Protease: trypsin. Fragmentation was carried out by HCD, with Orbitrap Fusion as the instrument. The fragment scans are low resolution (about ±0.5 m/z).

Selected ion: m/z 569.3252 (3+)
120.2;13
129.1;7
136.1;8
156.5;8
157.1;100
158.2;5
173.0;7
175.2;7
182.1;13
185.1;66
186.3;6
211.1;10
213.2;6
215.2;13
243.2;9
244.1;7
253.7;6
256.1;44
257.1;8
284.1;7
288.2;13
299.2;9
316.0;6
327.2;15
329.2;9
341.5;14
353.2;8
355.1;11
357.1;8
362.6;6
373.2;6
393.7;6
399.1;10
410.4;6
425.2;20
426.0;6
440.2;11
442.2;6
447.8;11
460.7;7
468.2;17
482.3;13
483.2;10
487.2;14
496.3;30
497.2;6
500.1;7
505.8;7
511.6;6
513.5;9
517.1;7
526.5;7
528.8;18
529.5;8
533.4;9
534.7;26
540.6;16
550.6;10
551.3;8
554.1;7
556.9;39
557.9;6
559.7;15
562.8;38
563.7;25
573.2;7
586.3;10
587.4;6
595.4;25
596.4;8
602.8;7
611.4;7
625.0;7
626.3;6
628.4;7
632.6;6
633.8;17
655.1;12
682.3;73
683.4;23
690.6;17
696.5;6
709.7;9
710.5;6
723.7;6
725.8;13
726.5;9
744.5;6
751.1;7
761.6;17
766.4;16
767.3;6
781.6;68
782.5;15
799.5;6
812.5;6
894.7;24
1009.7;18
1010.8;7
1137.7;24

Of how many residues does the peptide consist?
It contains 17 residues.

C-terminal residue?
Arginine, i.e. R.

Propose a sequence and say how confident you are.
* ALAALEGADIVSVAHLR 99%

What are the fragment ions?
157.1 = a2 or y1-H2O, 175.2 = y1, 185.1 = b2, 256.1 = b3, 288.2 = y2, 299.2 = y8+++ or a4, 327.2 = b4, 425.2 = y3, 426.0 = y3 isotope, 440.2 = b5, 447.8 = y8++, 496.3 = y4, 497.2 = y4 isotope, 551.3 = b6-H2O, 595.4 = y5, 596.4 = y5 isotope, 626.3 = b7, 633.8 = y12++, 682.3 = y6, 683.4 = y6 isotope, 690.6 = y13++, 761.6 = y15++, 766.4 = b16++, 781.6 = y7, 782.5 = y7 isotope, 812.5 = b9, 894.7 = y8, 1009.7 = y9, 1010.8 = y9 isotope, 1137.7 = y11

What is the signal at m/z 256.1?
For m/z 256.1, the assignment is b3: the first 3 residues (ALA), charge 1+.

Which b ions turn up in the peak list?
b2, b3, b4, b5, b7, b9 and b16.